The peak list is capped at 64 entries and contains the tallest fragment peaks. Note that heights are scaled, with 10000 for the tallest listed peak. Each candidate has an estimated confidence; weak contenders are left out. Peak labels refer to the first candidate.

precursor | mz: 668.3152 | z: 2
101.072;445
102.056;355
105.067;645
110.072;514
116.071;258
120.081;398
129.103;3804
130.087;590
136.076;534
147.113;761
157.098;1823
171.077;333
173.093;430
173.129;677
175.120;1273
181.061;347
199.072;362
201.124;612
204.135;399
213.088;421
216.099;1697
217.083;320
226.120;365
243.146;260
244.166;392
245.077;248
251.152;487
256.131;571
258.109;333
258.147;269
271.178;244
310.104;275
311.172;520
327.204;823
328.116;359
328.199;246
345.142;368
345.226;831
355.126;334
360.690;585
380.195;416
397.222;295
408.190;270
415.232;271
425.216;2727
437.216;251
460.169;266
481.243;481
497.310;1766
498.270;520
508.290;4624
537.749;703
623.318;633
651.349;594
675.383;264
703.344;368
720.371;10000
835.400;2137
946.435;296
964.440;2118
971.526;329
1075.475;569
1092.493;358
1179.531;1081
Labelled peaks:
175.12  y1+ +R
345.23  y3+ +GI
508.29  y4+ +Y
623.32  y5+ +D
720.37  y6+ +P
360.69  y6++
835.40  y7+ +D
964.44  y8+ +E
1092.49  y9+ +Q
1179.53  y10+ +S
157.10  b1+ +(+43.01)-L
271.18  y2-NH3+
328.20  y3-NH3+
703.34  y6-NH3+
946.44  y8-H2O+
1075.48  y9-NH3+
537.75  y9-H2O++
226.12  b2-H2O+
129.10  a1+
213.09  internal DP
216.10  internal SQ
217.08  internal ED-CO
245.08  internal ED
258.11  internal QE
328.12  internal DPD
345.14  internal SQE
460.17  internal SQED
101.07  immonium Q
102.06  immonium E
136.08  immonium Y
Best match: (+43.01)-LSQEDPDYGIR (confidence 0.99)
Modifications: carbamylation on the N-terminus | Calculated mass: 1334.6103 Da | Error: +4.2 ppm | Cleavages seen: 9 of 10 | Species: Homo sapiens | Measured neutral mass: 1334.616 Da | Order not shown by the fragments: G9-I10

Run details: The sample was taken from Homo sapiens. Recorded for this sample: clinical group: histologically normal; time: adult; material: liver; extract: basic reversed-phase peptide fractionation; method: basic reversed-phase fractionation, LTQ Orbitrap Velos; fraction: 07. Peptides were produced with trypsin as the protease. Fragmentation method: HCD.